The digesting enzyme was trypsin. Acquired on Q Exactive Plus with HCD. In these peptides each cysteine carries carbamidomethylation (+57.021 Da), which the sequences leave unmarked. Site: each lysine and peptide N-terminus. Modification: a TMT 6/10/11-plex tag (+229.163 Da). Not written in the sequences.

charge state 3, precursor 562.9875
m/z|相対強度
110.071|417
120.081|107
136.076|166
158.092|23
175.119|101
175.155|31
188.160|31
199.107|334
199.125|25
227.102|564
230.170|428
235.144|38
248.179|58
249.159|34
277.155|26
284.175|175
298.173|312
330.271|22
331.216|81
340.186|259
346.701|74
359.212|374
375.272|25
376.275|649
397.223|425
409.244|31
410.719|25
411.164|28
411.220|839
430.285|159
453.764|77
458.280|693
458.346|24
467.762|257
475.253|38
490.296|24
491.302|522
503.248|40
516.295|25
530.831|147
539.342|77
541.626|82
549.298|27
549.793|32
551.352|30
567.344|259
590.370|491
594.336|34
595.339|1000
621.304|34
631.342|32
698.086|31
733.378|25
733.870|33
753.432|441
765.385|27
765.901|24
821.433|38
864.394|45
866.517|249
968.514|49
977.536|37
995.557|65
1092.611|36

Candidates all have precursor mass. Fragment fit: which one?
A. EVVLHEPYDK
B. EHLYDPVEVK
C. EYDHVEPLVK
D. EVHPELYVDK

Candidate D.

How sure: 99%
What each peak is: 110.071 = imm. H, 136.076 = imm. Y, 199.107 = int PE-CO, 227.102 = int PE, 230.170 = cleaved tag, 249.159 = int LY-CO, 277.155 = int LY, 298.173 = b(3)^2, 331.216 = a(1), 340.186 = int PEL, 346.701 = b(4)^2, 359.212 = b(1), 376.275 = y(1), 411.220 = b(5)^2, 430.285 = a(2), 458.280 = b(2), 467.762 = b(6)^2, 491.302 = y(2), 503.248 = int PELY, 549.298 = b(7)^2, 567.344 = a(3), 590.370 = y(3), 595.339 = b(3), 753.432 = y(4), 821.433 = b(5), 866.517 = y(5), 995.557 = y(6), 1092.611 = y(7)